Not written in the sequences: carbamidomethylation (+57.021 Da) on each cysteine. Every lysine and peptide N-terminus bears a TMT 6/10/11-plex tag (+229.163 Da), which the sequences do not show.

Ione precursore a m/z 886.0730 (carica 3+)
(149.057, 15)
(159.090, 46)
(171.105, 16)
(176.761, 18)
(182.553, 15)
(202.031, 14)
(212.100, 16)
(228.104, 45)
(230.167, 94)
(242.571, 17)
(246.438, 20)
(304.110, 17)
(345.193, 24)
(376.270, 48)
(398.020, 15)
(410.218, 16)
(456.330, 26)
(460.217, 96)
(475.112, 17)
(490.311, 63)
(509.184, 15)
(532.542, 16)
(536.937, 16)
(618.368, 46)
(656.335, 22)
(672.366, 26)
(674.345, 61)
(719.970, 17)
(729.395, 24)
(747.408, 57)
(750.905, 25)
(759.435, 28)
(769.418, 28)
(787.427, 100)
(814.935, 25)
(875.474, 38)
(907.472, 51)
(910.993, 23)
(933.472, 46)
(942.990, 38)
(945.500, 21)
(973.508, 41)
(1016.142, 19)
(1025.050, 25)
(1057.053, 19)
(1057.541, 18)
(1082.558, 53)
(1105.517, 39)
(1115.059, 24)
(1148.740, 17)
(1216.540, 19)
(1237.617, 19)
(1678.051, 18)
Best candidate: DN[Deamidated]LTLWTSDM[Oxidation]QGDGEEQNK 0.98
Mods: deamidation on N2 and oxidation on M10 | Elemental formula: C105[13C]8H176N26[15N]2O43S | Calculated monoisotopic mass: 2655.2376 Da | Precursor error: -15.2 ppm | Backbone bonds with an ion: 11 of 18 | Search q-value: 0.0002 | Organism: Mus musculus
Labelled peaks: imm. W at 159.090 | whole tag at 230.167 | int. TSD at 304.110 | b1+ at 345.193 | y1+ at 376.270 | b2+ at 460.217 | y2+ at 490.311 | y3+ at 618.368 | b4-H2O+ at 656.335 | b4+ at 674.345 | y4-H2O+ at 729.395 | y4+ at 747.408 | a5+ at 759.435 | b5-H2O+ at 769.418 | b5+ at 787.427 | y6+ at 933.472 | b6+ at 973.508 | y8+ at 1105.517 | y9-NH3+ at 1216.540

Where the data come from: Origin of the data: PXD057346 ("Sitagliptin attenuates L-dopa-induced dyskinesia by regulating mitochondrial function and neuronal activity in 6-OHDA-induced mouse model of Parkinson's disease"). Sample origin: Mus musculus. Recorded for this sample: run type: fraction series; material: striatum; mixed conditions: vehicle + L-dopa and sitagliptin + L-dopa; fraction: fraction 01. Protein cleavage by trypsin. Instrument and fragmentation method: Orbitrap Exploris 240, HCD.